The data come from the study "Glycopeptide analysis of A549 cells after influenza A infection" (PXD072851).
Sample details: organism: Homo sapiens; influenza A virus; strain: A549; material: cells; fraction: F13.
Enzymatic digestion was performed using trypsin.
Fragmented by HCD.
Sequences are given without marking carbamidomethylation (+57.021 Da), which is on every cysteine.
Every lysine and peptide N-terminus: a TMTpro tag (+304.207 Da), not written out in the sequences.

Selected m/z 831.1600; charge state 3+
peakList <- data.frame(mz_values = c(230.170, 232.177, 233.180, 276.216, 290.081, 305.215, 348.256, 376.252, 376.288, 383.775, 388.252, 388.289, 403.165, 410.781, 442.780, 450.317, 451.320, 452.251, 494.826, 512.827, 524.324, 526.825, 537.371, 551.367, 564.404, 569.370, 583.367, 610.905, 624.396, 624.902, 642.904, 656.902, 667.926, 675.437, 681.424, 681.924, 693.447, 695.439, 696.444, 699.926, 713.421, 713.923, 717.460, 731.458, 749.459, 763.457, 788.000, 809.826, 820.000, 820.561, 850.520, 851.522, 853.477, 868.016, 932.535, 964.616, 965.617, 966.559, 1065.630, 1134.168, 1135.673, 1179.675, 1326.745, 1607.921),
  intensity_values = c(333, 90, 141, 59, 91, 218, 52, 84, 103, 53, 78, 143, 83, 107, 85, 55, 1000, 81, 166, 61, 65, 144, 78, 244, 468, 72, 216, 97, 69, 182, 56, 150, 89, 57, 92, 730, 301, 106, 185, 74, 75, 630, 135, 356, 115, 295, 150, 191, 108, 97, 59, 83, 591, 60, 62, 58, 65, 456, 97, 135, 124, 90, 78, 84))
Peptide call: M(ox)KPALFNVLCEIK
Posterior probability: 0.99
Modifications: oxidation on M1
Error: +2.3 ppm
Intensity explained: 51%
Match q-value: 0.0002
Protein match: Pre-B-cell leukemia transcription factor 1 (PBX1, P40424)
Position in protein: 73-85
Protein's organism: Homo sapiens
Order taken from the database: P3-A4
Ion assignments: y1+ = 451.320 | b7++ = 713.923 | y4+ = 853.477 | y2+ = 564.404 | y5+ = 966.559 | y3+ = 693.447 | b8++ = 763.457 | whole tag = 305.215 | b5++ = 583.367 | precursor-CH4SO+++ = 809.826 | b6++ = 656.902 | b4++ = 526.825 | b9++ = 820.000 | y6+ = 1065.630 | internal-CE = 290.081 | y7+ = 1179.675 | b2++ = 442.780 | y11+ = 1607.921 | internal-LCE = 403.165 | b1+ = 452.251 | y8+ = 1326.745 | y3-H2O+ = 675.437